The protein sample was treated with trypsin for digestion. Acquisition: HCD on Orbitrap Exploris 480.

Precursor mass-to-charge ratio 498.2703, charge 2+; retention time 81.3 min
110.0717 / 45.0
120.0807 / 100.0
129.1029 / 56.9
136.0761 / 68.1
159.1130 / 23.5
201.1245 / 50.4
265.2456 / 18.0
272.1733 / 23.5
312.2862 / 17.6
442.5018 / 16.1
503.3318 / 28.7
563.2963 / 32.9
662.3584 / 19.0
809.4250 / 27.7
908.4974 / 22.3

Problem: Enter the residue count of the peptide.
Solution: Length: 9 residues.

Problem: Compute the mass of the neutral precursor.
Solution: 994.526 Da, the result of (m/z minus 1.00728) times 2.

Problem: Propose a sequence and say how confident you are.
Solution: SVFVSGFPR (0.99)

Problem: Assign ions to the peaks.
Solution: 272.17 y2; 563.30 y5; 662.36 y6; 809.43 y7; 908.50 y8; 159.11 a2; 120.08 Imm-F

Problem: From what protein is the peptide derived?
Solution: Speckle targeted PIP5K1A-regulated poly(A) polymerase (Tut1, Q8R3F9), residues 57 to 65.

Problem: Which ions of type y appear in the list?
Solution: y2, y5, y6, y7 and y8.